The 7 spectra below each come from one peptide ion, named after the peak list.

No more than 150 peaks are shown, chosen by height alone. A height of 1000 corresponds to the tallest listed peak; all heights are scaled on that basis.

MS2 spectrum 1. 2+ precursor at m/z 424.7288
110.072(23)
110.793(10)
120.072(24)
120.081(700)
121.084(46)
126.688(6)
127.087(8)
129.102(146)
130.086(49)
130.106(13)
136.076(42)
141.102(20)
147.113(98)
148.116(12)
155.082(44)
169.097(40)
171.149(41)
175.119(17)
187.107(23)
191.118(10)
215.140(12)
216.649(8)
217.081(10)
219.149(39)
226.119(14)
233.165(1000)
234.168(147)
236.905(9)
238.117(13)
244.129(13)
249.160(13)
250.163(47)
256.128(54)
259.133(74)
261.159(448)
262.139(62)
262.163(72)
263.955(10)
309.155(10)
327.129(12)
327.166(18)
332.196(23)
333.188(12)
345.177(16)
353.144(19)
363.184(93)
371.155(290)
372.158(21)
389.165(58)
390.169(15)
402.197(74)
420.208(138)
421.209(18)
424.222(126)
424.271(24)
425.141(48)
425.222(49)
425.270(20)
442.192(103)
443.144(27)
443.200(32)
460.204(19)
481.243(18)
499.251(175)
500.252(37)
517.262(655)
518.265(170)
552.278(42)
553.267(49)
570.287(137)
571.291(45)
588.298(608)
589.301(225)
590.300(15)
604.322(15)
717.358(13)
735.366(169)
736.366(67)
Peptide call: LFAPGTDK (99%)
Theoretical neutral mass: 847.4440 Da | Explained intensity: 85% | Backbone bonds with an ion: 7 of 7 | Protein: Fibrosin-1-like protein (FBRSL1, Q9HCM7) | Order taken from the database: none
Annotated peaks: y1 147.11; y2 262.14; y3 363.18; y4 420.21; y5 517.26; y5^2 259.13; y6 588.30; y7 735.37; b2 261.16; b3 332.20; y1-H2O 129.10; y1-NH3 130.09; y2-H2O 244.13; y3-H2O 345.18; y4-H2O 402.20; y5-H2O 499.25; y6-H2O 570.29; y7-H2O 717.36; a2 233.17; int. PG-CO 127.09; int. AP-CO 141.10; int. PG 155.08; int. AP 169.10; int. TD 217.08; int. APG 226.12; int. PGT-H2O 238.12; int. PGT 256.13; int. APGT 327.17; int. PGTD 371.16; imm F 120.08; imm F+i 121.08; y1-H2O+i 130.11; y1+i 148.12; a2+i 234.17; b2+i 262.16; int. PGTD+i 372.16; y4+i 421.21; y5-H2O+i 500.25; y5+i 518.27; y6-H2O+i 571.29; y6+i 589.30; y6+2i 590.30; y7+i 736.37

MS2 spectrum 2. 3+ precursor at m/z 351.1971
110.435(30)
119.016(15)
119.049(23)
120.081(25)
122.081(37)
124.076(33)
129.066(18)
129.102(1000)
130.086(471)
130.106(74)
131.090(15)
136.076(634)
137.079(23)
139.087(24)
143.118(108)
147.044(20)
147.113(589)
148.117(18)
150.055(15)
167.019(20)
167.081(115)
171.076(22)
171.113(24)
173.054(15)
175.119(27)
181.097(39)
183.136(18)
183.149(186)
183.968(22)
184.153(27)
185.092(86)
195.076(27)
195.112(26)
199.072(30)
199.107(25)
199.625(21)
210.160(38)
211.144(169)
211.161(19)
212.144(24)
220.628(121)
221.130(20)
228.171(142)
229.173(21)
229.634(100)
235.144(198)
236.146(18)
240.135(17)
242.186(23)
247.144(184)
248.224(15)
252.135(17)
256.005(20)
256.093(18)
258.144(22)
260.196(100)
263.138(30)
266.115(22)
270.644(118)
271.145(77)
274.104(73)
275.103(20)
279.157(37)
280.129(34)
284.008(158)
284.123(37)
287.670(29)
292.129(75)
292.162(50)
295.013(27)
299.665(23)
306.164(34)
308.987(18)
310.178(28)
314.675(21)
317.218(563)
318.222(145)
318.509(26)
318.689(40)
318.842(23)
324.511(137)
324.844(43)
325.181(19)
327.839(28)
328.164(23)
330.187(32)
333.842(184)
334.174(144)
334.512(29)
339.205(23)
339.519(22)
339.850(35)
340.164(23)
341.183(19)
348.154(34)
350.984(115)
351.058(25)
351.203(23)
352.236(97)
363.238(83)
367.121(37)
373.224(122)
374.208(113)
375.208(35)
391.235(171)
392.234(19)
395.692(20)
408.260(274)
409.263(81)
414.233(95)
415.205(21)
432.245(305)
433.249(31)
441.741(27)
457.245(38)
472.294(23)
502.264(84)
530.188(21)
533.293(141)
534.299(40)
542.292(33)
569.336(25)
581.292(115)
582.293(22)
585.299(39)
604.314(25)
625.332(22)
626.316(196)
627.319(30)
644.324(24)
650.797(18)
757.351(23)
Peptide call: KVYQTDGLK (99%)
Theoretical neutral mass: 1050.5710 Da | Explained intensity: 57% | Backbone bonds with an ion: 7 of 8 | Protein: Solute carrier family 25 member 36 (SLC25A36, Q96CQ1) | Order taken from the database: K1-V2
Annotated peaks: y1 147.11; y2 260.20; y3 317.22; y4 432.25; y5 533.29; b2 228.17; b3 391.24; y1-H2O 129.10; y1-NH3 130.09; y2-H2O 242.19; y4-H2O 414.23; y5-H2O^2 258.14; y6-NH3 644.32; b2-H2O 210.16; b2-NH3 211.14; b3-H2O 373.22; b3-NH3 374.21; b4-NH3 502.26; a3 363.24; int. GL-CO 143.12; int. GL 171.11; int. DG 173.05; int. VY-CO 235.14; int. TDG-H2O 256.09; int. VY 263.14; int. TDG 274.10; int. YQ 292.13; imm Y 136.08; y1-H2O+i 130.11; y1-NH3+i 131.09; imm Y+i 137.08; y1+i 148.12; b2+i 229.17; int. VY-CO+i 236.15; y3+i 318.22; b3-NH3+i 375.21; y4+i 433.25; y5+i 534.30

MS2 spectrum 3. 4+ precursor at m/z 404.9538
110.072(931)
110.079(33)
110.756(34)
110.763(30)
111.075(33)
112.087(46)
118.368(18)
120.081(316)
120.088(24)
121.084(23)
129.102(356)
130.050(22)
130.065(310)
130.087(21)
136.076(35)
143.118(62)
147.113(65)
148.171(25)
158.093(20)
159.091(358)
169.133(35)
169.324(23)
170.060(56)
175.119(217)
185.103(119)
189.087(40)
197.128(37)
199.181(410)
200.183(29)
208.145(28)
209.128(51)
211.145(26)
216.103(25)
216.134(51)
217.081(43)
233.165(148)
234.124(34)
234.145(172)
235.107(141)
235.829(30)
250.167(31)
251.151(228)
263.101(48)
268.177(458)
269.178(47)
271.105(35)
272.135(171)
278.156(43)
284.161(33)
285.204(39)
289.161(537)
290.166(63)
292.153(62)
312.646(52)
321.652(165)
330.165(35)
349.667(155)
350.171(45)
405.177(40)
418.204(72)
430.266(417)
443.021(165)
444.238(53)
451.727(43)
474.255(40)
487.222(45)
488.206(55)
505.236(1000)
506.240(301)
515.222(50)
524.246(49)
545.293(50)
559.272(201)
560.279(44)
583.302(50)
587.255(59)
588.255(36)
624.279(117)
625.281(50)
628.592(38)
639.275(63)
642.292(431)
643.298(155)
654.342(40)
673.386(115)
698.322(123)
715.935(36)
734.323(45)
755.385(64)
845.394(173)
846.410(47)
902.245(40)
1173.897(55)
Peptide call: KRWEN[+0.9840]FIHSENR (99%)
Theoretical neutral mass: 1615.7855 Da | Explained intensity: 63% | Backbone bonds with an ion: 8 of 11 | Protein: Casein kinase II subunit alpha' (CSNK2A2, P19784) | Order taken from the database: K1-R2, W3-N5
Annotated peaks: y1 175.12; y2 289.16; y3 418.20; y4 505.24; y5 642.29; y5^2 321.65; y6 755.39; y7^2 451.73; b2 285.20; y1-NH3 158.09; y2-NH3 272.14; y4-H2O 487.22; y4-NH3 488.21; y5-H2O 624.28; y5-H2O^2 312.65; b2-NH3 268.18; b4-NH3 583.30; b4-NH3^2 292.15; b5-NH3 698.32; b5-NH3^2 349.67; b6-NH3 845.39; int. SE-CO 189.09; int. SE 217.08; int. N[+0.9840]F-CO 235.11; int. IH 251.15; int. N[+0.9840]F 263.10; int. RWEN[+0.9840] 587.26; imm H 110.07; imm R-NH3 112.09; imm F 120.08; imm W 159.09; imm F+i 121.08; b2-NH3+i 269.18; y2+i 290.17; b5-NH3^2+i 350.17; y4+i 506.24; int. RWEN[+0.9840]+i 588.26; y5-H2O+i 625.28; y5+i 643.30

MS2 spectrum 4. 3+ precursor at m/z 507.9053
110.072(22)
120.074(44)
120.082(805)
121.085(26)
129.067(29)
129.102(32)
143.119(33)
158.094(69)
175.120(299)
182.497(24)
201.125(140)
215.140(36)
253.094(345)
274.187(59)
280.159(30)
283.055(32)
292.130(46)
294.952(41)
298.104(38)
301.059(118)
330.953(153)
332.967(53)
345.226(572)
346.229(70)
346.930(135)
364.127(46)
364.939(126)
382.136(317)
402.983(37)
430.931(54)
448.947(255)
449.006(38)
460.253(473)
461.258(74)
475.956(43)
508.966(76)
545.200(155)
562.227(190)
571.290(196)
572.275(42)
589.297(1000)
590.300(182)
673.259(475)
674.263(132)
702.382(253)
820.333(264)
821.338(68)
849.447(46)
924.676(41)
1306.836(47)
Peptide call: DHQ[+0.9840]YQFLEDAVR (99%)
Theoretical neutral mass: 1520.6896 Da | Explained intensity: 77% | Backbone bonds with an ion: 10 of 11 | Protein: Transcription intermediary factor 1-beta (TRIM28, Q13263) | Order taken from the database: D1-H2
Annotated peaks: y1 175.12; y2 274.19; y3 345.23; y4 460.25; y5 589.30; y6 702.38; y7 849.45; b2 253.09; b3 382.14; b4 545.20; b5 673.26; b6 820.33; y1-NH3 158.09; y5-H2O 571.29; y5-NH3 572.28; b3-H2O 364.13; int. YQ 292.13; imm H 110.07; imm F 120.08; imm F+i 121.09; y3+i 346.23; y4+i 461.26; y5+i 590.30; b5+i 674.26; b6+i 821.34

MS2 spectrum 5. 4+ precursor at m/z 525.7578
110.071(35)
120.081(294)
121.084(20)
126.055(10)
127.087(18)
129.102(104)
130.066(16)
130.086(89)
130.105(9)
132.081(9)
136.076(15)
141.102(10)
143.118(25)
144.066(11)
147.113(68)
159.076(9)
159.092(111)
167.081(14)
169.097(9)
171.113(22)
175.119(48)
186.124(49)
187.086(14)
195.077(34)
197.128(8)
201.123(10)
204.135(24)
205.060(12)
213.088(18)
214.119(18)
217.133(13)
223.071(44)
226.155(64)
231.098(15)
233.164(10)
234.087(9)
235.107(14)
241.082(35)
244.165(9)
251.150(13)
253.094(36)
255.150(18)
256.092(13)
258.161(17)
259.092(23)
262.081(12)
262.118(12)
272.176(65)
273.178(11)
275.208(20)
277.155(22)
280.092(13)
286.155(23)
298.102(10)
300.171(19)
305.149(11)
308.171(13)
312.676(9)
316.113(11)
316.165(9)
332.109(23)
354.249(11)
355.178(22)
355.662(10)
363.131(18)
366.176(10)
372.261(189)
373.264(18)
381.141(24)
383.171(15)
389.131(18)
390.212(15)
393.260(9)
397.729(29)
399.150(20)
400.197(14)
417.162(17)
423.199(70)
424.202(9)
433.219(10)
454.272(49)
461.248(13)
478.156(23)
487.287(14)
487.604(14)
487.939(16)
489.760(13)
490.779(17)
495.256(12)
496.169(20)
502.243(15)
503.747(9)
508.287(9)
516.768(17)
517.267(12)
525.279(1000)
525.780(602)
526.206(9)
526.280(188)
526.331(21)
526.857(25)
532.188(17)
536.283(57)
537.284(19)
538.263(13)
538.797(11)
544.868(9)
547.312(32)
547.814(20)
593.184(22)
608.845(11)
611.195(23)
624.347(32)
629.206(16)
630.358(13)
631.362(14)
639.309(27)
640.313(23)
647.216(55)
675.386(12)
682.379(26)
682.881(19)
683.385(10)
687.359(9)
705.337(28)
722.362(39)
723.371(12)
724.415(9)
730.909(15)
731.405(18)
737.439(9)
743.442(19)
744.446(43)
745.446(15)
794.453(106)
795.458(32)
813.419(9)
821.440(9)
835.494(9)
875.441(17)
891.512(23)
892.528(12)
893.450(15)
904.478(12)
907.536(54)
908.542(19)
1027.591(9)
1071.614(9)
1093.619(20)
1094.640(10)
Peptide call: [+42.0106]-ESGTDDFNVWIGLHDPKK (99%)
Theoretical neutral mass: 2098.9960 Da | Explained intensity: 40% | Backbone bonds with an ion: 13 of 17 | Protein: Lithostathine-1-alpha (REG1A, P05451) | Order taken from the database: E1-S2, F7-V9, G12-L13
Annotated peaks: y1 147.11; y2 275.21; y3 372.26; y4 487.29; y5 624.35; y5^2 312.68; y7 794.45; y7^2 397.73; y8 907.54; y8^2 454.27; y9 1093.62; y9^2 547.31; b2 259.09; b3 316.11; b4 417.16; b5 532.19; b6 647.22; y1-H2O 129.10; y1-NH3 130.09; y3-H2O 354.25; y9-NH3^2 538.80; b2-H2O 241.08; b3-H2O 298.10; b4-H2O 399.15; b6-H2O 629.21; a1 144.07; a2 231.10; int. IG-CO 143.12; int. GT 159.08; int. IG 171.11; int. NV-CO 186.12; int. DP 213.09; int. NV 214.12; int. PK 226.16; int. LH 251.15; int. HD 253.09; int. VW-CO 258.16; int. FN 262.12; int. WI-CO 272.18; int. VW 286.16; int. WI 300.17; int. GLH 308.17; int. TDD 332.11; int. LHD 366.18; int. GTDD 389.13; int. NVW 400.20; int. GLHD 423.20; imm H 110.07; imm F 120.08; imm W 159.09; imm F+i 121.08; y1-H2O+i 130.11; int. WI-CO+i 273.18; y3+i 373.26; int. GLHD+i 424.20; y9^2+i 547.81; y7+i 795.46; y8+i 908.54

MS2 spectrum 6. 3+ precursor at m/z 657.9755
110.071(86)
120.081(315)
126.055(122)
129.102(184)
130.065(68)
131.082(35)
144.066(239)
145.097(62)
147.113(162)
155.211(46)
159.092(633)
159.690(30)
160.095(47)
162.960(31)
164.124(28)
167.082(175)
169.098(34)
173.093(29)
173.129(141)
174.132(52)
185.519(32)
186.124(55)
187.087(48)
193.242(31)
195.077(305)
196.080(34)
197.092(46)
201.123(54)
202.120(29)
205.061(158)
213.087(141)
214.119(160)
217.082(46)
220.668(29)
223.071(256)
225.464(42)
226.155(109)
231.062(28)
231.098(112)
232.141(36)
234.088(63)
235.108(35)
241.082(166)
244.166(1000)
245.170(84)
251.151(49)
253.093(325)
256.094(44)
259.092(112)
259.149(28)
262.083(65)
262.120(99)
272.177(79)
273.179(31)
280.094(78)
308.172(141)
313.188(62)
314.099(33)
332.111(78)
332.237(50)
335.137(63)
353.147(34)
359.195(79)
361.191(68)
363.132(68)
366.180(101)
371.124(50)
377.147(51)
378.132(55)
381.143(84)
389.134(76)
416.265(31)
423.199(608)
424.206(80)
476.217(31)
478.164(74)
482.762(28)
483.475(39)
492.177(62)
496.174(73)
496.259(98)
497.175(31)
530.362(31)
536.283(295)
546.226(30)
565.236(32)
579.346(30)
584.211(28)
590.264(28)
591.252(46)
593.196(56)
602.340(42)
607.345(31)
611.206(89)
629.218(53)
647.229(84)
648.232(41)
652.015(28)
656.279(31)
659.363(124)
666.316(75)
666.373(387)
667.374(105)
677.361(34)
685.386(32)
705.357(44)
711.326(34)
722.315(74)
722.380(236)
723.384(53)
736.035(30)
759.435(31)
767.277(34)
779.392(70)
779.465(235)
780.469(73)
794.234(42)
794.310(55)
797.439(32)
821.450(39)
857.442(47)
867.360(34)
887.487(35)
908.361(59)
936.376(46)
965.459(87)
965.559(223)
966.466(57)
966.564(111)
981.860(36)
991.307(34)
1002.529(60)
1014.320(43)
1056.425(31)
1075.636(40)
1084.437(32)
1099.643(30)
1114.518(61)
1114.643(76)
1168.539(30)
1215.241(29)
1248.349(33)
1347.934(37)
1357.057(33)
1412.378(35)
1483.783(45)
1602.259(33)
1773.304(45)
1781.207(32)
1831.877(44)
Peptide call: [+42.0106]-ESGTDDFNVWIGLHDPK (90%)
Theoretical neutral mass: 1970.9010 Da | Explained intensity: 38% | Backbone bonds with an ion: 6 of 16 | Protein: Lithostathine-1-alpha (REG1A, P05451) | Order taken from the database: E1-S2, G3-D6, F7-L13
Annotated peaks: y1 147.11; y2 244.17; y3 359.20; y4 496.26; b2 259.09; b6 647.23; y1-H2O 129.10; y2-H2O 226.16; b2-H2O 241.08; b6-H2O 629.22; a1 144.07; a2 231.10; int. GLH 308.17; int. TDD-H2O 314.10; int. TDD 332.11; int. FNV 361.19; int. LHD 366.18; int. DFN 377.15; int. DDF 378.13; int. GTDD 389.13; int. GLHD 423.20; int. DFNV 476.22; int. DDFN 492.18; imm H 110.07; imm F 120.08; imm W 159.09; imm W+i 160.10; y2+i 245.17; int. GLHD+i 424.21; b6+i 648.23

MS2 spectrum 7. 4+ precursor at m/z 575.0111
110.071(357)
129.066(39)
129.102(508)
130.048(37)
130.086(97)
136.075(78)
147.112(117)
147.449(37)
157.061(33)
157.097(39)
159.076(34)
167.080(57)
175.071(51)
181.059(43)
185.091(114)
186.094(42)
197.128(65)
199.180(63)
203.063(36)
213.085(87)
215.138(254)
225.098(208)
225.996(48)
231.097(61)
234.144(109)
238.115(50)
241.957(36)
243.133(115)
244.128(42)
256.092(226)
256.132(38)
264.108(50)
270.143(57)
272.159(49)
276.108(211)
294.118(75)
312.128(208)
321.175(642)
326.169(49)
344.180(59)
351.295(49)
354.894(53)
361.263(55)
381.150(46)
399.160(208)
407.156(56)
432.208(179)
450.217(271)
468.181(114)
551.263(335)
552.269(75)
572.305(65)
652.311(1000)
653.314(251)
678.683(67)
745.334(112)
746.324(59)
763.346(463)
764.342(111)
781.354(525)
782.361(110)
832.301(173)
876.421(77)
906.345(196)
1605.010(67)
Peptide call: SSHSSSSGN[+0.9840]GKDSALLETTESSK (99%)
Theoretical neutral mass: 2296.0303 Da | Explained intensity: 76% | Backbone bonds with an ion: 11 of 22 | Protein: Period circadian protein homolog 1 (PER1, O15534) | Order taken from the database: S5-N9, G10-L16
Annotated peaks: y1 147.11; y2 234.14; y3 321.18; y4 450.22; y5 551.26; y6 652.31; y7 781.35; b2 175.07; b3 312.13; b4 399.16; b9 832.30; y1-H2O 129.10; y1-NH3 130.09; y4-H2O 432.21; y7-H2O 763.35; y8-H2O 876.42; b2-H2O 157.06; b3-H2O 294.12; b4-H2O 381.15; b5-H2O 468.18; int. SA 159.08; int. DS 203.06; int. ET-H2O 213.09; int. LE-CO 215.14; int. SH 225.10; int. ET 231.10; int. LE 243.13; int. KD 244.13; int. SAL 272.16; int. LET-H2O 326.17; int. LET 344.18; imm H 110.07; y5+i 552.27; y6+i 653.31; y7+i 782.36

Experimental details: The biological source of the sample is Homo sapiens. Digestion enzyme: trypsin. The peptide ions were fragmented by HCD.